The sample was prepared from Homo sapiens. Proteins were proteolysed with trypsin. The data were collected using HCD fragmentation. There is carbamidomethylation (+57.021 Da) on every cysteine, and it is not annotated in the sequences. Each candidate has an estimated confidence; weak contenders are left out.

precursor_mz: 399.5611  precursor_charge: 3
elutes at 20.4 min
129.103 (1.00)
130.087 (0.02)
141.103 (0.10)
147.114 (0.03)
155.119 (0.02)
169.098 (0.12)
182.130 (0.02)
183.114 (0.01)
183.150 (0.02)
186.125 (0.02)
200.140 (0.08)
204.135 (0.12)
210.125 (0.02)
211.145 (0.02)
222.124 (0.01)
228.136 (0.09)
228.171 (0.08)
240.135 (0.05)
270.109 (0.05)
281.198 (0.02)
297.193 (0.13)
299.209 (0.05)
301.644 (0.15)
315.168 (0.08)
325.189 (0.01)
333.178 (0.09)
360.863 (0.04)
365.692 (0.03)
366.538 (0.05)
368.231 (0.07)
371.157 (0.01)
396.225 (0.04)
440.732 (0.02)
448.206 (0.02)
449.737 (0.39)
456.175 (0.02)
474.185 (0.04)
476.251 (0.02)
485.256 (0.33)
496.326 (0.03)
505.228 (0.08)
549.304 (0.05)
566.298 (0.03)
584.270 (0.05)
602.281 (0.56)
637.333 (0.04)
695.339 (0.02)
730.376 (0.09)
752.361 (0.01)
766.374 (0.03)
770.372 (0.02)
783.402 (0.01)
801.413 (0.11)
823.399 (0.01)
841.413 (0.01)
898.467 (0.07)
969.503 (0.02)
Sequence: VKAPAKPGDEGK [0.99]
Mods: none
Formula: C52H89N15O17
Calculated monoisotopic mass: 1195.6561 Da
Mass error: +4.5 ppm
Matched intensity: 89%
Bonds covered: 11 of 11
Protein match: Pleckstrin homology domain-containing family G member 5 (PLEKHG5, O94827)
Protein's organism: Homo sapiens
Stretches of unproven order: none
Annotated peaks:
* 147.114 = y1
* 204.135 = y2
* 333.178 = y3
* 448.206 = y4
* 505.228 = y5
* 602.281 = y6
* 301.644 = y6 2+
* 730.376 = y7
* 365.692 = y7 2+
* 801.413 = y8
* 898.467 = y9
* 449.737 = y9 2+
* 969.503 = y10
* 485.256 = y10 2+
* 549.304 = y11 2+
* 366.538 = y11 3+
* 228.171 = b2
* 299.209 = b3
* 129.103 = y1-H2O
* 130.087 = y1-NH3
* 186.125 = y2-H2O
* 315.168 = y3-H2O
* 584.270 = y6-H2O
* 783.402 = y8-H2O
* 440.732 = y9-H2O 2+
* 476.251 = y10-H2O 2+
* 211.145 = b2-NH3
* 281.198 = b3-H2O
* 141.103 = b3-H2O 2+
* 169.098 = int AP
* 200.140 = int KA
* 240.135 = int APA
* 270.109 = int PGD
* 297.193 = int KAP
* 368.231 = int KAPA
* 456.175 = int PGDEG
* 566.298 = int PAKPGD